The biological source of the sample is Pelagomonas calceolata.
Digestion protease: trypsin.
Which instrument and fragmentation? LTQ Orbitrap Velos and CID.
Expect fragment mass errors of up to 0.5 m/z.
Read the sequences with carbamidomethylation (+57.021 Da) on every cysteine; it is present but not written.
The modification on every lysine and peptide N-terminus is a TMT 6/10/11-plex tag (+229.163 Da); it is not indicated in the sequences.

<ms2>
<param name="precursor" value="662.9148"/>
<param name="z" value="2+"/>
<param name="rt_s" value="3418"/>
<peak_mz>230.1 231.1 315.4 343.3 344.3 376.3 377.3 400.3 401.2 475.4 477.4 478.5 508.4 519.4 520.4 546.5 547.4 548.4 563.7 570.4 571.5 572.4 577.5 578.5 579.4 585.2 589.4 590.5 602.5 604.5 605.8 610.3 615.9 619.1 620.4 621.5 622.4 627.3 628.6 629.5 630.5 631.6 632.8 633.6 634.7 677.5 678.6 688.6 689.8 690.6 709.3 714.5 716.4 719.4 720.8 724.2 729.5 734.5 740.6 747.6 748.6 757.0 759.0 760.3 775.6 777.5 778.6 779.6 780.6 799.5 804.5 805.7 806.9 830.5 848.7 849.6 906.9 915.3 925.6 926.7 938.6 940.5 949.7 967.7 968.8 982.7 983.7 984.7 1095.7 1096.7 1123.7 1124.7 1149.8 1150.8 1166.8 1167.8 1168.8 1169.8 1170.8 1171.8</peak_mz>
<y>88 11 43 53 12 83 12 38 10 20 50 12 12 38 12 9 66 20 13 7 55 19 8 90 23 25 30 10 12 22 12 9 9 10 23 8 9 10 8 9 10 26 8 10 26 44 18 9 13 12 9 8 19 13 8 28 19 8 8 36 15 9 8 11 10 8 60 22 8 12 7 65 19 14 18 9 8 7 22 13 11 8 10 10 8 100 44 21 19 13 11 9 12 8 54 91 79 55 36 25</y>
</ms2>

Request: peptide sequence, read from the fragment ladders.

For the precursor at m/z 662.9148 in charge state 2+, the neutral mass is 1323.815 Da.

Start at 19.018 (water plus a proton) and follow the y series from the C-terminus:
y1 376.3: +357.3 = K(+229.16)
y2 477.4: +101.1 = T
y3 578.5: +101.1 = T
y4 677.5: +99.0 = V
y5 778.6: +101.1 = T
y6 925.6: +147.0 = F
y7 982.7: +57.1 = G
From the final y ion to the full peptide (MH+): 342.1 = L/I with the terminal +229.16

For the b series, read from the N-terminus and start from a proton (1.007):
b1 343.3: +342.3 = L/I with the terminal +229.16
b2 400.3: +57.0 = G
b3 547.4: +147.1 = F
b5 747.6: +200.2 = possibly A + E, or L/I + S, or T + V (order not shown)
b6 848.7: +101.1 = T
b7 949.7: +101.0 = T
Spacing between the final b ion and MH+ minus water: 357.1 = K(+229.16)

Match: IGFTVTTK, calculated mass 1323.817 Da. Note that the steps do not separate L from I.

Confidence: 99%
What each peak is: {"376.3": "y1", "477.4": "y2", "578.5": "y3", "677.5": "y4", "778.6": "y5", "925.6": "y6", "982.7": "y7", "343.3": "b1", "400.3": "b2", "547.4": "b3", "747.6": "b5", "848.7": "b6", "949.7": "b7", "630.5": "b4-H2O", "729.5": "b5-H2O", "830.5": "b6-H2O", "315.4": "a1", "519.4": "a3", "377.3": "y1 M+1", "401.2": "b2 M+1", "478.5": "y2 M+1", "548.4": "b3 M+1", "579.4": "y3 M+1", "678.6": "y4 M+1", "748.6": "b5 M+1", "779.6": "y5 M+1", "849.6": "b6 M+1", "926.7": "y6 M+1", "983.7": "y7 M+1"}